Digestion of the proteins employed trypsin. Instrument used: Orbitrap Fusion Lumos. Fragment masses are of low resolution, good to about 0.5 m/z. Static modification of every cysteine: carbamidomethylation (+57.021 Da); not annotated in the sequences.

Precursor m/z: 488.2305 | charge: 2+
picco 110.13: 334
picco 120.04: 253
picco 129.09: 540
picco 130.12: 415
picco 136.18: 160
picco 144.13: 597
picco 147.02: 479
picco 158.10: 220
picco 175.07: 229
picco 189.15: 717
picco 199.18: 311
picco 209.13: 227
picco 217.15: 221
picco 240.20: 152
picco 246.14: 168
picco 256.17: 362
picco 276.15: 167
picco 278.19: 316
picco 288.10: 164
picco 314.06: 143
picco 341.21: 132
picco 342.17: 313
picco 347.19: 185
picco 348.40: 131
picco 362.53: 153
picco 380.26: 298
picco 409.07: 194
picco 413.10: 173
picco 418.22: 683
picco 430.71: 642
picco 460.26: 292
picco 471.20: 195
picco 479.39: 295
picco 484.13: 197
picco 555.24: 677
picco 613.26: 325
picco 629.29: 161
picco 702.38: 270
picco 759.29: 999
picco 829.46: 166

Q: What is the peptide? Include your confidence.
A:
* DTGFHAAEK, probability 99%

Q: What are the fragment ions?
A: 110.13 H immonium, 120.04 F immonium, 129.09 y1-18, 147.02 y1, 189.15 a2, 199.18 b2-18, 217.15 b2, 246.14 a3, 256.17 b3-18, 276.15 y2, 278.19 y5(2+), 347.19 y3, 380.26 y7(2+), 418.22 y4, 430.71 y8(2+), 479.39 precursor-18(2+), 555.24 y5, 629.29 b6, 702.38 y6, 759.29 y7, 829.46 b8

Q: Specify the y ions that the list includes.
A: y1, y2, y3, y4, y5, y6, y7 and y8.

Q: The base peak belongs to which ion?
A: At m/z 759.29: y7, corresponding to the last 7 residues (GFHAAEK), charge 1+.

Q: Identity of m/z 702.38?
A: Assignment for m/z 702.38: y6, i.e. the last 6 residues (FHAAEK), charge 1+.

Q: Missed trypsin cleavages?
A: Missed cleavages: none.